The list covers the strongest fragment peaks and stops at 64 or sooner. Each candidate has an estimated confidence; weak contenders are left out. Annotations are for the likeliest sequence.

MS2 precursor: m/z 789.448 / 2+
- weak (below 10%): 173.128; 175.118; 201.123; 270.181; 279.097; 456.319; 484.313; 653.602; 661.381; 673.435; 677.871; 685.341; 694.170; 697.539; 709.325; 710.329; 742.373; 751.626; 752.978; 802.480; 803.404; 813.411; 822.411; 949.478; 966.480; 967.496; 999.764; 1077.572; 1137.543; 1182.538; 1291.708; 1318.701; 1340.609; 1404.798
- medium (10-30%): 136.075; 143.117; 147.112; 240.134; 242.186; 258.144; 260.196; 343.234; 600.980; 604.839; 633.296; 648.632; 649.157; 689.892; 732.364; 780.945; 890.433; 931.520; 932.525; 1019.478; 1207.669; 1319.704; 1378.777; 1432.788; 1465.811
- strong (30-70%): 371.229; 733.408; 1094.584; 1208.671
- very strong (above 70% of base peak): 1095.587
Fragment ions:
y(1) +K	147.112
y(2) +L	260.196
y(6)	673.435
y(7) +E	802.480
y(8) +E	931.520
y(9) +Y	1094.584
y(10) +I	1207.669
b(2) +IS	201.123
b(3) +G	258.144
b(4) +L	371.229
b(5) +I	484.313
b(12)	1318.701
y(2)-H2O	242.186
b(3)-H2O	240.134
a(2)	173.128
a(4)	343.234
a(5)	456.319
internal-GVL	270.181
immonium Y	136.075
Candidate: ISGLIYEETRGVLK
Confidence in the match: almost certain
Lower-ranked matches: none found
Molecular formula: C71H120N18O22 | Theoretical neutral mass: 1576.8825 Da | Share of listed intensity explained: 30% | Bond coverage: 9 of 13 | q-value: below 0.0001 | From protein: Histone H4 (H4C1, P62805) | Location: 47-60 | Species: Homo sapiens

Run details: The biological material was derived from Homo sapiens. The sample: strain: JVM2; material: nuclear protein extract; genotype: BioID2-SOX11 fusion; treatment: doxycycline 0.1 ug/mL and biotin 50 uM; time: 24 h; extract: streptavidin pull-down of biotinylated proteins. Proteins were cut into peptides with trypsin. Mass spectrometer Orbitrap Fusion Lumos, fragmentation HCD.